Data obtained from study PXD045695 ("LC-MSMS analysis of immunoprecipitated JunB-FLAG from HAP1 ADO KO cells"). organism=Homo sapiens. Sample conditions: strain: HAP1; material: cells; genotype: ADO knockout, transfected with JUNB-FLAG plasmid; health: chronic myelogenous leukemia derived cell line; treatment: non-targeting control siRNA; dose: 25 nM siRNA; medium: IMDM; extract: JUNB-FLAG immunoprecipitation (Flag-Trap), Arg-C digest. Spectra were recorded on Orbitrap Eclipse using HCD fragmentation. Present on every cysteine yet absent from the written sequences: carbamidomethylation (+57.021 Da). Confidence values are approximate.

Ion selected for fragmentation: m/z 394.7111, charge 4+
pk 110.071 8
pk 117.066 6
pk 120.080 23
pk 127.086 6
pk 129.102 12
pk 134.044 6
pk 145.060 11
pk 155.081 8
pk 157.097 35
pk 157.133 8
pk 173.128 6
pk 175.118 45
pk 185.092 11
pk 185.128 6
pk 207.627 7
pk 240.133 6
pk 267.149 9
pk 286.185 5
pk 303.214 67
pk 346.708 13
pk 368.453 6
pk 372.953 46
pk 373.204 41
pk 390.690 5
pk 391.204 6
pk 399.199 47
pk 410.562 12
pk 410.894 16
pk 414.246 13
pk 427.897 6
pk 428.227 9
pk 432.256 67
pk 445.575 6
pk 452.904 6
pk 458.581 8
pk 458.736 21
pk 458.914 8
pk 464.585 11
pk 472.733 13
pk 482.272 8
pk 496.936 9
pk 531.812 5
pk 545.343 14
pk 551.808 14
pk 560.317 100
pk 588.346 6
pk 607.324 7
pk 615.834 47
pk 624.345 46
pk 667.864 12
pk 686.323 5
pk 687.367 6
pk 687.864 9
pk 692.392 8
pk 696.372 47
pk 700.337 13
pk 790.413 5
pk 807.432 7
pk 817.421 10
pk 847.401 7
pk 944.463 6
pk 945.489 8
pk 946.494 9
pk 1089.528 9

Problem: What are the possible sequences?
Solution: SPGSQGVRDFIEKR - 0.99

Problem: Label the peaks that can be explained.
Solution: internal GS-CO (117.066), immonium F (120.080), internal PG-CO (127.086), internal GS (145.060), internal PG (155.081), a2 (157.097), y1 (175.118), b2 (185.092), y3-H2O^2 (207.627), y2-NH3 (286.185), y2 (303.214), y5^2 (346.708), y13^4 (372.953), y13^4 M+1 (373.204), y3-H2O (414.246), internal GVRD (428.227), y3 (432.256), y11^3 (445.575), y12^3 (464.585), y7^2 (482.272), y13^3 (496.936), y8^2 (531.812), y4 (545.343), y9-NH3^2 (551.808), y9^2 (560.317), y10-NH3^2 (615.834), y10^2 (624.345), y11^2 (667.864), y12-H2O^2 (687.367), y12-NH3^2 (687.864), y12^2 (696.372), y6-NH3 (790.413), y6 (807.432)